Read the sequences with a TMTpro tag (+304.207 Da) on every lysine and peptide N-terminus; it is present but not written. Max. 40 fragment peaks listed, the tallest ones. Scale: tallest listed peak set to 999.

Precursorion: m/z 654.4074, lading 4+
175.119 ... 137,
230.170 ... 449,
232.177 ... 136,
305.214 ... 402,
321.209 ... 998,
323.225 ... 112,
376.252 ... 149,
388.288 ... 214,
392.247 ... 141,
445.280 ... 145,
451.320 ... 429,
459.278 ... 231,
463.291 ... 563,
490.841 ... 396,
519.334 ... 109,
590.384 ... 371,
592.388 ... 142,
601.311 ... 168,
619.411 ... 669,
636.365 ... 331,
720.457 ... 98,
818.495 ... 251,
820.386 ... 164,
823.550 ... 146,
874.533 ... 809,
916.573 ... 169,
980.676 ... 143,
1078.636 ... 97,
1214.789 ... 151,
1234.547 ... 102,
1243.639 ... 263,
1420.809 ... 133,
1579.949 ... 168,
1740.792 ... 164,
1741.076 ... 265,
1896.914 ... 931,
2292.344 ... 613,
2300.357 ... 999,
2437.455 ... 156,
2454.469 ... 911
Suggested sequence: AQTKAEAKPGTPAK (0.90)
Chemical formula: C92[13C]28H204N22[15N]8O32; Calculated monoisotopic mass: 2613.5960 Da; Error: +1.7 ppm; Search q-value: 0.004; Measured neutral mass: 2613.600 Da; Stretches of unproven order: Q2-K4, A5-K8, P9-G10, P12-A13
Fragment matches:
y(6): 874.53
y(3): 619.41
y(1): 451.32
intact tag: 305.21
b(8): 1741.08
b(1): 376.25
b(4)^2: 519.33
y(4): 720.46

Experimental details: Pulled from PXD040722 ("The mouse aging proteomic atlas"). The sample is from Mus musculus. Sample conditions: strain: C57BL/6J; genotype: wild type; mixed in run: ages 6, 15, 24 and 30 months. Proteins were digested with trypsin. The instrument was Orbitrap Fusion Lumos.